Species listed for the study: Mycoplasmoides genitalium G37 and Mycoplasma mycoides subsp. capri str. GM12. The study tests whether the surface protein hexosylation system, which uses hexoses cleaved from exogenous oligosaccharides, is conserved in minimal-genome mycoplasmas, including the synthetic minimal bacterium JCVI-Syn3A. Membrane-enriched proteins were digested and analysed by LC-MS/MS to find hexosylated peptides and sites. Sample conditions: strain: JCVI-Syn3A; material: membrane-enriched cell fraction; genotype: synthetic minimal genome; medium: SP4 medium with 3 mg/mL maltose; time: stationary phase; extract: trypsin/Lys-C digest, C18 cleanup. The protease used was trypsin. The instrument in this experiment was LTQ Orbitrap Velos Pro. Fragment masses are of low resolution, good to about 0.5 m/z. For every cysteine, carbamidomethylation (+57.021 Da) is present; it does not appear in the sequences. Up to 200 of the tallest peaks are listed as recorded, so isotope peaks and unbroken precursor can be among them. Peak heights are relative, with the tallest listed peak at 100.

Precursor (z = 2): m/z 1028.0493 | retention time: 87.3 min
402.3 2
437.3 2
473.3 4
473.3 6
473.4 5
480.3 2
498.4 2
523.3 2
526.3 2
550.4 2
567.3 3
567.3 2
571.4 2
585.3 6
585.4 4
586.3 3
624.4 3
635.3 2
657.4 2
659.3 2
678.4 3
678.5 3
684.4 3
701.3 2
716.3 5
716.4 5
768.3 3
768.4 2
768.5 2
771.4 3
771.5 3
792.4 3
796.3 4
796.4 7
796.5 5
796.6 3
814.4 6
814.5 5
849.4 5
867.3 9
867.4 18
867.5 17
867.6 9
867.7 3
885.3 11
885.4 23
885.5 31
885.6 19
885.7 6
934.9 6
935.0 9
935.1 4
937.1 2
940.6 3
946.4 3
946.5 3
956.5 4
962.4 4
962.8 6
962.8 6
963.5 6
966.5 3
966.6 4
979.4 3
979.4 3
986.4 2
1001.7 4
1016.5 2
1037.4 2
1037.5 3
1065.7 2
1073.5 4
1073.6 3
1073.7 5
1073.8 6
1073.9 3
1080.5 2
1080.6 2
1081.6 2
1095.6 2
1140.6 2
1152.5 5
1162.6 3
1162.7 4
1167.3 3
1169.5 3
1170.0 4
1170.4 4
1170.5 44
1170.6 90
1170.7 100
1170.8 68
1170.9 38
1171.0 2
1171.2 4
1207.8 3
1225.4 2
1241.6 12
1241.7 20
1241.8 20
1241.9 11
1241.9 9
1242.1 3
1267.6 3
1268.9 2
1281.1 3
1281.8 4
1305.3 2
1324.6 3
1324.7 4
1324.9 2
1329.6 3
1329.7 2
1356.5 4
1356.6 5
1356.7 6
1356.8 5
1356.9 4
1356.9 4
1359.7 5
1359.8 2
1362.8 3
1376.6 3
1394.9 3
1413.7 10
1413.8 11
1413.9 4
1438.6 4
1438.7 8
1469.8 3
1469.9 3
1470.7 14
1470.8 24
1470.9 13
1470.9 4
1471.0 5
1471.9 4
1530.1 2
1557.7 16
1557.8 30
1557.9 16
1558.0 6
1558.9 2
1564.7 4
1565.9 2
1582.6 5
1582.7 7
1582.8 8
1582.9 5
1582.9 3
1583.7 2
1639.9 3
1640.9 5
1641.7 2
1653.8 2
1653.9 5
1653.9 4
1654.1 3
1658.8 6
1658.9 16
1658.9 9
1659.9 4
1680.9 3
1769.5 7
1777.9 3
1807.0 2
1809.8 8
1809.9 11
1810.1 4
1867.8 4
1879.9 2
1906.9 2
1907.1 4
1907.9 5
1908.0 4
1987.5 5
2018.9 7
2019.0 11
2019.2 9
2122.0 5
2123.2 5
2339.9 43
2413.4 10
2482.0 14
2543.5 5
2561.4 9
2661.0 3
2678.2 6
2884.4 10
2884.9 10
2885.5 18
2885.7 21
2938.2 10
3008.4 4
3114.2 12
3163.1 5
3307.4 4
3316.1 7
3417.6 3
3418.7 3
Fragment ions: {"402.3": "y4", "473.3": "y5", "480.3": "b5-H2O", "498.4": "b5", "567.3": "b6-H2O", "585.3": "b6", "624.4": "b7-H2O", "657.4": "y7", "771.5": "y8", "796.4": "b9-H2O", "814.4": "b9", "867.4": "b10-H2O", "885.3": "b10 or y9", "1016.5": "y10", "1073.8": "y11", "1170.7": "y12", "1241.7": "y13", "1267.6": "b14-NH3", "1356.7": "y14", "1413.8": "y15", "1469.9": "b16", "1470.8": "y16", "1557.8": "y17", "1582.8": "b17", "1640.9": "y18-H2O", "1641.7": "y18-H2O isotope", "1653.9": "b18", "1658.9": "y18", "1809.9": "b20"}
Suggested sequence: IGILTSGGDAPGMNNAIAGVVK
Probability: 0.99
Alternatives: none in contention
Formula: C88H151N25O29S | Error: +0.5 ppm | Intensity explained: 22% | Bond coverage: 15 of 21 | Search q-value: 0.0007 | Precursor neutral mass: 2054.084 Da